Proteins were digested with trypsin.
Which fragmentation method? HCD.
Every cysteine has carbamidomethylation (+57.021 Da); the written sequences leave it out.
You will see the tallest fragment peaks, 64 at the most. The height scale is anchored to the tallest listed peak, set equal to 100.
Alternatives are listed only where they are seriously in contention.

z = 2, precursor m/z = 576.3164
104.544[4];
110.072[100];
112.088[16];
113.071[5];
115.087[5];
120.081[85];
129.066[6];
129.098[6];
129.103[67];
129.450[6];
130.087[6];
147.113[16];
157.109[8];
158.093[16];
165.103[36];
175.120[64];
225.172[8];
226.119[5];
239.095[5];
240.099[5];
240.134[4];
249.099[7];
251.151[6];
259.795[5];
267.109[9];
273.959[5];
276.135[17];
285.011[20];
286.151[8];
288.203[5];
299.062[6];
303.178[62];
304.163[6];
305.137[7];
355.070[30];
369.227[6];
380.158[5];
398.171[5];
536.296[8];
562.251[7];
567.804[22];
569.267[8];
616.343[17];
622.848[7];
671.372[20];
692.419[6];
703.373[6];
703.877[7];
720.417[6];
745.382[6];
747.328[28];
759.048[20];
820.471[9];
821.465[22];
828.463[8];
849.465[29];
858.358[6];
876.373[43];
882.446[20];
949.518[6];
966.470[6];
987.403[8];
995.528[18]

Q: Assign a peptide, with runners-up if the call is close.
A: RLHELAEQR (99%)

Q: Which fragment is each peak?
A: imm. H = 110.072, imm. R-NH3 = 112.088, y1-H2O = 157.109, y1-NH3 = 158.093, y1 = 175.120, y2-NH3 = 286.151, y2 = 303.178, b4 = 536.296, parent-NH3^2 = 567.804, y5 = 616.343, a6 = 692.419, b6 = 720.417, y6 = 745.382, a7 = 821.465, b7 = 849.465, y7 = 882.446, y8 = 995.528

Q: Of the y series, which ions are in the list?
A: y1, y2, y5, y6, y7 and y8.

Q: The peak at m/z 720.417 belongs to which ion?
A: The ion b6 gives the peak at m/z 720.417; it corresponds to the first 6 residues (RLHELA), charge 1+.

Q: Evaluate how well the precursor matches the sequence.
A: Calculated m/z 576.3176 implies an error of -2.1 ppm.